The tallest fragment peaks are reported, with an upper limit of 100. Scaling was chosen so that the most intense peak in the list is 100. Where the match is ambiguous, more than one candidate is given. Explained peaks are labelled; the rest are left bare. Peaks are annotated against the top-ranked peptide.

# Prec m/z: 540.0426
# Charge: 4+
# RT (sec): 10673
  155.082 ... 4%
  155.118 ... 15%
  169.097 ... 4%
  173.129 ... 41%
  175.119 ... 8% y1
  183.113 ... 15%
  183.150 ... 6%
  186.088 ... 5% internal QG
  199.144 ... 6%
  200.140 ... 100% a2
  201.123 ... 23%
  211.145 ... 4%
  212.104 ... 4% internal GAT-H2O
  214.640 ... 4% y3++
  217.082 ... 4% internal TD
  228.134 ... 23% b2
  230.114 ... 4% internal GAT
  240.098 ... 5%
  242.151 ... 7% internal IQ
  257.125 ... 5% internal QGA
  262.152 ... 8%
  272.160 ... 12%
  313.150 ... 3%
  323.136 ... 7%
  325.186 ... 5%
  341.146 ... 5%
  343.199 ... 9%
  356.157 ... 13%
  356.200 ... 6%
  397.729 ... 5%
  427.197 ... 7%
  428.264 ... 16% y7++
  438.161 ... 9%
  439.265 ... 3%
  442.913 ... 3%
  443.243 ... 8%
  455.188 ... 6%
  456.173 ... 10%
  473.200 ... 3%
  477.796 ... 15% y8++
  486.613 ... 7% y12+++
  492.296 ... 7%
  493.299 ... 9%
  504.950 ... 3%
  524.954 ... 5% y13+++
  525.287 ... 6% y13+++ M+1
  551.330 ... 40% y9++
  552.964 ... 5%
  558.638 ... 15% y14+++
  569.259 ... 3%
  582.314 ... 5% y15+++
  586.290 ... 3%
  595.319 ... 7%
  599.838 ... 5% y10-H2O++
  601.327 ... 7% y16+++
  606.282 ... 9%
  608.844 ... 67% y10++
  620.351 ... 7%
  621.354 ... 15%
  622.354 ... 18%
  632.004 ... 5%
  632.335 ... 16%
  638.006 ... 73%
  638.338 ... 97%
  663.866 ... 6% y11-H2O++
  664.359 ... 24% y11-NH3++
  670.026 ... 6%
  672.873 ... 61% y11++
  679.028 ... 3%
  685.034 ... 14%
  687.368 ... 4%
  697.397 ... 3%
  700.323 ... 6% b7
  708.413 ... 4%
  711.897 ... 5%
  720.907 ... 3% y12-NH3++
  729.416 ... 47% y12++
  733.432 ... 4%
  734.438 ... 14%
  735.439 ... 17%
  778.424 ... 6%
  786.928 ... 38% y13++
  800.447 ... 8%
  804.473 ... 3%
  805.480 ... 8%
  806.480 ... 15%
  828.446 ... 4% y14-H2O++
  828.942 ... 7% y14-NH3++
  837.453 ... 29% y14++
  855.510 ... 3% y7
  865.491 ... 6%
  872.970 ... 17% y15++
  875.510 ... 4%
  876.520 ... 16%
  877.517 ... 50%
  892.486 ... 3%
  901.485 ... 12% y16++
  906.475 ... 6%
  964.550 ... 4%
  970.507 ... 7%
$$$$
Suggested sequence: NIQGATDLQDFVGKLERPR
Chance of being right: 0.99
Other candidates: none
Modified residues: none
Theoretical neutral mass: 2156.1338 Da
Error: +3.5 ppm
Matched intensity: 45%
Bonds covered: 13 of 18
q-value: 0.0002

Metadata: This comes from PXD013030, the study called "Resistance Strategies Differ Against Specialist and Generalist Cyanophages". Recorded for this sample: organism: Synechococcus; treatment: cyanophage infection. The sample was digested using trypsin. The fragmentation method was HCD, and the measurements were made on Q Exactive.